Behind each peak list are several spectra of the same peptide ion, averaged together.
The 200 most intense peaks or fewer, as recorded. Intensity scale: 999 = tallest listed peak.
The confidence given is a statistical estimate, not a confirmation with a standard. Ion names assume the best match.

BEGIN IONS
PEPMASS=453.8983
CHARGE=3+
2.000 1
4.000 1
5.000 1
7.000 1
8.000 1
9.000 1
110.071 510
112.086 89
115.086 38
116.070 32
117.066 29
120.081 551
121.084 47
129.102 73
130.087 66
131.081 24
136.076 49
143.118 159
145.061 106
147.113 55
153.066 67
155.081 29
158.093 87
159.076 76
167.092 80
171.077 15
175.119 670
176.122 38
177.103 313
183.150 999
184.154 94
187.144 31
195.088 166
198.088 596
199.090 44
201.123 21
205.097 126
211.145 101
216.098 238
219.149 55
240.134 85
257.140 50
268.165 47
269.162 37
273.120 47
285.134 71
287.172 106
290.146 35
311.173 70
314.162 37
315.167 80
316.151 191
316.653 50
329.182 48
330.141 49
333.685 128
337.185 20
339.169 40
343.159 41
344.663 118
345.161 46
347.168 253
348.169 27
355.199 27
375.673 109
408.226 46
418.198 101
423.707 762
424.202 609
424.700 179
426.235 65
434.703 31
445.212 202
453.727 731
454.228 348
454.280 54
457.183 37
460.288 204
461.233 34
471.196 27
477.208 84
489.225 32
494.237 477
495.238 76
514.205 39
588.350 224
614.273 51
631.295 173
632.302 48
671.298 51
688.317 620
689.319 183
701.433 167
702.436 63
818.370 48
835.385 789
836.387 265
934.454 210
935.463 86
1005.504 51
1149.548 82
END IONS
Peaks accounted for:
175.119 → y1
290.146 → y2
347.168 → y3
494.237 → y4
631.295 → y5
316.151 → y5++
688.317 → y6
344.663 → y6++
835.385 → y7
418.198 → y7++
934.454 → y8
1149.548 → y11
211.145 → b2
268.165 → b3
355.199 → b4
426.235 → b5
158.093 → y1-NH3
273.120 → y2-NH3
330.141 → y3-NH3
477.208 → y4-NH3
614.273 → y5-NH3
337.185 → b4-H2O
408.226 → b5-H2O
183.150 → a2
117.066 → int GS-CO
131.081 → int SA-CO
145.061 → int GS
159.076 → int SA
167.092 → int GH-CO
177.103 → int FG-CO
195.088 → int GH
198.088 → int GSA-H2O
205.097 → int FG
216.098 → int GSA
257.140 → int HF-CO
285.134 → int HF
315.167 → int GSAV
329.182 → int IGSA
457.183 → int HFGD
489.225 → int FGHF
110.071 → immonium H
112.086 → immonium R-NH3
120.081 → immonium F
121.084 → immonium F M+1
176.122 → y1 M+1
184.154 → a2 M+1
199.090 → int GSA-H2O M+1
316.653 → y5++ M+1
345.161 → y6++ M+1
348.169 → y3 M+1
495.238 → y4 M+1
632.302 → y5 M+1
689.319 → y6 M+1
836.387 → y7 M+1
935.463 → y8 M+1
Peptide call: PIGSAVFGHFGDR (0.99)
Chemical formula: C62H90N18O17 | Calculated monoisotopic mass: 1358.6731 Da | Intensity explained: 65% | Bonds covered: 11 of 12 | Residues the ladder does not order: P1-I2

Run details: The sample material stems from Escherichia coli. Fragmentation = HCD.